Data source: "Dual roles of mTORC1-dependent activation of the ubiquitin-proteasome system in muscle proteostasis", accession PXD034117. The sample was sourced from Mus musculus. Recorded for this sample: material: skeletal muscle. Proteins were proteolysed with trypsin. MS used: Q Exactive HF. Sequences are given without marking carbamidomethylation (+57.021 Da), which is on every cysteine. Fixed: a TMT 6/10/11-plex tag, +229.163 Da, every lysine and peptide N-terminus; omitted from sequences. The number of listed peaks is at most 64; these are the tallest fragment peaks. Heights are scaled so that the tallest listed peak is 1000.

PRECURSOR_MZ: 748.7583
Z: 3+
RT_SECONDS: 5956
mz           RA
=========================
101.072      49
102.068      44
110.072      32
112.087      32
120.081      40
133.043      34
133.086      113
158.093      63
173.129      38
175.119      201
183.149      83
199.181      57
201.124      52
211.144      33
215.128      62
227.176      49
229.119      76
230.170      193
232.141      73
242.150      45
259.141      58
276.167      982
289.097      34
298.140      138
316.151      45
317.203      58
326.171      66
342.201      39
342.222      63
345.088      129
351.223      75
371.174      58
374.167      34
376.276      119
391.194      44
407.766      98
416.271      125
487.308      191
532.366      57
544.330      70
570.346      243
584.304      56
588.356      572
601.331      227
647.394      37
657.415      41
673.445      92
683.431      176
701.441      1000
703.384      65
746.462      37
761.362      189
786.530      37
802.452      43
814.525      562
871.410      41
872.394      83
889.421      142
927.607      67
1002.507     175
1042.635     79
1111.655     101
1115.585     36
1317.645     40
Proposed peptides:
1. SVATLILDSLLQCPIDTR (99%)
Elemental formula: C95[13C]4H171N24[15N]O31S
Cleavages seen: 16 of 17
Source protein: Actin-related protein 10 (Actr10, Q9QZB7)
Location: 279-296
Labelled peaks: 175.119 [y1+], 276.167 [y2+], 391.194 [y3+], 601.331 [y5+], 761.362 [y6+], 889.421 [y7+], 1002.507 [y8+], 1115.585 [y9+], 1317.645 [y11+], 317.203 [b1+], 416.271 [b2+], 487.308 [b3+], 588.356 [b4+], 701.441 [b5+], 814.525 [b6+], 927.607 [b7+], 1042.635 [b8+], 158.093 [y1-NH3+], 259.141 [y2-NH3+], 374.167 [y3-NH3+], 584.304 [y5-NH3+], 871.410 [y7-H2O+], 872.394 [y7-NH3+], 570.346 [b4-H2O+], 683.431 [b5-H2O+], 1111.655 [b9-H2O+], 673.445 [a5+], 786.530 [a6+], 173.129 [SL-CO internal], 183.149 [PI-CO internal], 199.181 [LI-CO internal], 201.124 [SL internal], 211.144 [PI internal], 227.176 [LI internal], 229.119 [LD internal], 242.150 [LQ internal], 289.097 [QC internal], 298.140 [LDS-H2O internal], 316.151 [LDS internal], 326.171 [PID internal], 342.201 [ILD internal], 371.174 [CPI internal], 101.072 [imm. Q], 112.087 [imm. R-NH3], 133.043 [imm. C(cam)], 230.170 [whole tag]